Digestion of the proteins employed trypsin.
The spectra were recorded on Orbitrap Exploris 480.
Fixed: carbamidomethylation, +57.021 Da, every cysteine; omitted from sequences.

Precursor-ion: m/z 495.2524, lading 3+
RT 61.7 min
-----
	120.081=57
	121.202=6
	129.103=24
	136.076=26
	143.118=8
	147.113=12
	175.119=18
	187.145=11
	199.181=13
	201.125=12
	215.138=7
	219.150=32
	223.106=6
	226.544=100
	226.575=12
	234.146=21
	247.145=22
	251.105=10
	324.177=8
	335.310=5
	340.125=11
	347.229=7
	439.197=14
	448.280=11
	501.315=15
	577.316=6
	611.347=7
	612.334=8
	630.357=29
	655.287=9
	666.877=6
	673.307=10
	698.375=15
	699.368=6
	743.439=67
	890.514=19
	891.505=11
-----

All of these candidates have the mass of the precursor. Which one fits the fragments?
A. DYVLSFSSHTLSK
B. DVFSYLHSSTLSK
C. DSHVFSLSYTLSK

(C)

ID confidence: firm
Peak identities: immonium F = 120.081, y1-H2O = 129.103, immonium Y = 136.076, y1 = 147.113, y2 = 234.146, b3 = 340.125, y3 = 347.229, b4 = 439.197, y4 = 448.280, y5 = 611.347, b6-H2O = 655.287, b6 = 673.307, y6 = 698.375